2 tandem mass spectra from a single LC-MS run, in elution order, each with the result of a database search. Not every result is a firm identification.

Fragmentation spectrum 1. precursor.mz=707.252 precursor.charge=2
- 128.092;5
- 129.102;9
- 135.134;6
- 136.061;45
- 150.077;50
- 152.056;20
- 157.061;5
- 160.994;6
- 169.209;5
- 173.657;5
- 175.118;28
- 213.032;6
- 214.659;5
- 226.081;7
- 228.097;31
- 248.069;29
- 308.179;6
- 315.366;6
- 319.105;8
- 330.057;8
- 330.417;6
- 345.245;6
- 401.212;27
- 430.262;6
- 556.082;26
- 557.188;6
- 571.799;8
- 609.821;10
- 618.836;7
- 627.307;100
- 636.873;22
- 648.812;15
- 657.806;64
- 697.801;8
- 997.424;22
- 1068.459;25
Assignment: SC(cam)AADS(ph)DPEPER (confidence 0.85); or none of these (confidence 0.15)
Ions assigned: y1 (175.118), b2 (248.069), b3 (319.105), y3 (401.212), y5 (627.307), y9-H3PO4 (997.424), y10-H3PO4 (1068.459)

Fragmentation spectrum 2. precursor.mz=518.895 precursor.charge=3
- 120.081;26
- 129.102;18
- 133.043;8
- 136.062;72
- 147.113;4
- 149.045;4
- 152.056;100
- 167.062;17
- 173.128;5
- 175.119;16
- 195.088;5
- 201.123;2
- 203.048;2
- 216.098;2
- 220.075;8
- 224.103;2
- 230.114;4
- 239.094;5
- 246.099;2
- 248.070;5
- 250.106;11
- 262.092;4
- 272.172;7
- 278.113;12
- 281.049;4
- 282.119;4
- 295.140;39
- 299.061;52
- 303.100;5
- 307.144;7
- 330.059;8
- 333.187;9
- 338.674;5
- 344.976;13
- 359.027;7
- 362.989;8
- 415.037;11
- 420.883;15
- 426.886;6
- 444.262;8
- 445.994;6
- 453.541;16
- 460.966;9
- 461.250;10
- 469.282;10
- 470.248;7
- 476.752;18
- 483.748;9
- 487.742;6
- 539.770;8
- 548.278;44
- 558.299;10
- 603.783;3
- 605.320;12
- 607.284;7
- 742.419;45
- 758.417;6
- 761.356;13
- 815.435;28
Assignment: unknown

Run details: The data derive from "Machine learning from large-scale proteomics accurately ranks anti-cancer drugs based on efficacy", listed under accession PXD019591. The sample is from Homo sapiens. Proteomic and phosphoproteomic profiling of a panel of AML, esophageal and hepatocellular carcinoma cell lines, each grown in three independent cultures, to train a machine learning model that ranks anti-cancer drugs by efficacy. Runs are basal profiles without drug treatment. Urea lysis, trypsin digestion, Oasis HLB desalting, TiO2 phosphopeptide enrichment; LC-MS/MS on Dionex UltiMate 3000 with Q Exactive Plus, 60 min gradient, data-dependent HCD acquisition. The sample: material: cancer cell line. Digestion of the proteins employed trypsin. Acquired on Q Exactive Plus.